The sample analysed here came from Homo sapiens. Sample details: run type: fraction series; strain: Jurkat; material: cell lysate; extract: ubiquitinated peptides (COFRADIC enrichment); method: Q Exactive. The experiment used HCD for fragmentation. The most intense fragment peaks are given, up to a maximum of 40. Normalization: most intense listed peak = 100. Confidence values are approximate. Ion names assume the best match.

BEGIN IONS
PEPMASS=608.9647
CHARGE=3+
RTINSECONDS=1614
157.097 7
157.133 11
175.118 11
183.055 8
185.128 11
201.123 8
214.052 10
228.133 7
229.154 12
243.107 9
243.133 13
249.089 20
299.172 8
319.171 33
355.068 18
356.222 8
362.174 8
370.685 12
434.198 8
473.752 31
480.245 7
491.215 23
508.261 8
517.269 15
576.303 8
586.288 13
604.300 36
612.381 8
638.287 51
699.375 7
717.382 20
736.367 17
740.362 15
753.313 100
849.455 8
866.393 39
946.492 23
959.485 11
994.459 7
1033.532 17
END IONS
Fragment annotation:
319.171 → y(3)
434.198 → y(4)
638.287 → y(6)
753.313 → y(7)
866.393 → y(8)
994.459 → y(9)
249.089 → b(2)
362.174 → b(3)
491.215 → b(4)
604.300 → b(5)
717.382 → b(6)
959.485 → b(8)
586.288 → b(5)-18
699.375 → b(6)-18
576.303 → a(5)
228.133 → internal-LN
243.107 → internal-NQ
243.133 → internal-LE
Potential peptides:
* TM(+15.99)LELLNQLDGFDSRG (confident)
Chemical formula: C77H125N21O28S | Mass error: -0.1 ppm | Intensity explained: 60% | Cleavages seen: 11 of 15 | Residues the ladder does not order: T1-M2, G11-F12, S14-G16